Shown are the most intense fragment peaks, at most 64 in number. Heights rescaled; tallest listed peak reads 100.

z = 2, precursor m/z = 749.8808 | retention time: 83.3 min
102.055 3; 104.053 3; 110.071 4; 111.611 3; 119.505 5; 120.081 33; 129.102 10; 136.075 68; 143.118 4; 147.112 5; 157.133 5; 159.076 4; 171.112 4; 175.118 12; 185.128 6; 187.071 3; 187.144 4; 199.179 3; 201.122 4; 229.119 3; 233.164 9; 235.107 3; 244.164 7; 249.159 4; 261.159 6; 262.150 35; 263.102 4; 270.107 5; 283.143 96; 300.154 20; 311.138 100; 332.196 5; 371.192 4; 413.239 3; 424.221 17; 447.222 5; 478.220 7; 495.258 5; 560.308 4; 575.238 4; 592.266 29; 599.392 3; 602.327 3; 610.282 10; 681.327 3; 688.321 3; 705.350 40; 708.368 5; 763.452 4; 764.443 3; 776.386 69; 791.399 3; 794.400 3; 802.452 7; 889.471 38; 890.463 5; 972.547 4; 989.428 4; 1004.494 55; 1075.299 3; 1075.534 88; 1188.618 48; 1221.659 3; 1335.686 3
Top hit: YFIADLAINTDSR (0.99)
Modifications: none
Error: +0.5 ppm
Explained intensity: 87%
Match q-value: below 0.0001
Source protein: Glutamate decarboxylase (Mp_5g24130, A0AAF6BLQ4)
Protein's organism: Marchantia polymorpha
Neutral mass: 1497.747 Da
Order not fixed by the main ion series: T10-D11
Peak labels: y1+ +R = 175.118, y2+ +S = 262.150, y4+ +TD = 478.220, y5+ +N = 592.266, y6+ +I = 705.350, y7+ +A = 776.386, y8+ +L = 889.471, y9+ +D = 1004.494, y10+ +A = 1075.534, y11+ +I = 1188.618, y12+ +F = 1335.686, b2+ +YF = 311.138, b3+ +I = 424.221, b4+ +A = 495.258, b5+ +D = 610.282, b7+ +LA = 794.400, y5-NH3+ = 575.238, y6-NH3+ = 688.321, a2+ = 283.143, int IA-CO = 157.133, int AD-CO = 159.076, int IA = 185.128, int AD = 187.071, int DL-CO = 201.122, int DL = 229.119, int FI-CO = 233.164, int FI = 261.159, int IAD = 300.154, int FIA = 332.196, int ADLA = 371.192, int IADL = 413.239, int FIAD = 447.222, Imm-F = 120.081, Imm-Y = 136.075

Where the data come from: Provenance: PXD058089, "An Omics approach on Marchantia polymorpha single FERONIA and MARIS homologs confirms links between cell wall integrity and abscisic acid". Source species: Marchantia polymorpha. Digested with trypsin. MS/MS on Q Exactive Plus, fragmentation by HCD.